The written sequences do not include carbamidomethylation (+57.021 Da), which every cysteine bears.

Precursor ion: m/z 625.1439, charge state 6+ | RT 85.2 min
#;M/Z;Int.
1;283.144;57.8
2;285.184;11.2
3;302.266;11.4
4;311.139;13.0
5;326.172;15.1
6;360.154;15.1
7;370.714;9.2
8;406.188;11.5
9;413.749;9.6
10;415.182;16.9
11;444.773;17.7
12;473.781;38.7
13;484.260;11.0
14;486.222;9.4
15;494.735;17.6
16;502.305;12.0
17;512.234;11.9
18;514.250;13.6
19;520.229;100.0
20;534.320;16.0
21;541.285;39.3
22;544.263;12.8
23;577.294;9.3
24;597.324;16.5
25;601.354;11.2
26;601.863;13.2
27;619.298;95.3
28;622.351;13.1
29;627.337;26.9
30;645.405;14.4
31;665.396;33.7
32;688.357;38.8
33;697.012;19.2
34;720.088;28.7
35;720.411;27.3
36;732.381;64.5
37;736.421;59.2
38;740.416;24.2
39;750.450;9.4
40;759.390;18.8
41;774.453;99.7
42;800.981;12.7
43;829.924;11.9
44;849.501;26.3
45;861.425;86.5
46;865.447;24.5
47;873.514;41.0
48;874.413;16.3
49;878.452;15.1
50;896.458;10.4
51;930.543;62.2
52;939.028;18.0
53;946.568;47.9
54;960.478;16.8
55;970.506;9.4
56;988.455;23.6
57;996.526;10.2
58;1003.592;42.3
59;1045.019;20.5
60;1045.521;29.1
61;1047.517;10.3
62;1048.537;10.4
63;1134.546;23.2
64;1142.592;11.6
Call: FYPAETKNDKDFAEKLAAPFDLFVNDAFGTAHR
Confidence: probable, 90%
Competing matches: -
Modifications: none | Error: -0.4 ppm | Explained intensity: 15% | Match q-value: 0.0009 | Protein match: Phosphoglycerate kinase (Esi_0151_0005, D8LFP9) | Position in protein: 166-198 | Order not shown by the fragments: F1-Y2, P3-F12, A13-F23, T30-R33
Explained peaks: 484.260 = y4, 541.285 = y5, 688.357 = y6, 759.390 = y7, 874.413 = y8, 988.455 = y9, 494.735 = y9^2, 544.263 = y10^2, 311.139 = b2, 486.222 = b12^3, 283.144 = a2
Likely also present: LRVLYEVGPIAYLIEK (3+), giving 645.405 = b5, 736.421 = y6, 774.453 = b6, 849.501 = y7, 873.514 = b7, 930.543 = b8

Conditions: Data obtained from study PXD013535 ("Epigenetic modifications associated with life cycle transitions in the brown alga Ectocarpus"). Source species: Ectocarpus siliculosus. Conditions of this sample: strain: Ec32; material: histones from isolated nuclei; extract: acid-extracted histones, SDS-PAGE gel band, protease digest. Enzyme used for proteolysis: trypsin. Run on Q Exactive HF-X, fragmented with HCD.